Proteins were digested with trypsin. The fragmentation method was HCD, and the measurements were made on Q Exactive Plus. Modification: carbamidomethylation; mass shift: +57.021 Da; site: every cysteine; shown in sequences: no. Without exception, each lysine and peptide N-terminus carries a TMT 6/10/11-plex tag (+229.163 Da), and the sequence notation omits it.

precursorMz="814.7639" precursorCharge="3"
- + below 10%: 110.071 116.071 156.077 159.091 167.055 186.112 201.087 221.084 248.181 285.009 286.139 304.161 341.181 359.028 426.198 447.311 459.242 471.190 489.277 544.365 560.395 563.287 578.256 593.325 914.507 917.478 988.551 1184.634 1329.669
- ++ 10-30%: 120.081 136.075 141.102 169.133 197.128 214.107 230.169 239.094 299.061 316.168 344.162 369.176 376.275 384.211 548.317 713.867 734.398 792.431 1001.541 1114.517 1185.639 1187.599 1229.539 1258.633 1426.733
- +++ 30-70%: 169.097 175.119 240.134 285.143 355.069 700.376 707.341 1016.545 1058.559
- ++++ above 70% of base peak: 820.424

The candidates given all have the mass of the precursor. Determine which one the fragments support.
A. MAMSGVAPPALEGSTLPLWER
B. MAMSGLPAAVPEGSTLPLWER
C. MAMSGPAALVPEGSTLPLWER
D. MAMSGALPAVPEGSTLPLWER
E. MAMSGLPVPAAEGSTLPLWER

Answer: E

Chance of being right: 99%
Peak identities: 175.119 y1 | 304.161 y2 | 700.376 y5 | 914.507 y7 | 1001.541 y8 | 1058.559 y9 | 1187.599 y10 | 1258.633 y11 | 1329.669 y12 | 1426.733 y13 | 713.867 y13^2 | 563.287 b3 | 707.341 b5 | 820.424 b6 | 917.478 b7 | 1016.545 b8 | 1184.634 b10 | 792.431 a6 | 988.551 a8 | 240.134 int PAA | 369.176 int PAAE | 426.198 int PAAEG | 159.091 W immonium | 230.169 whole tag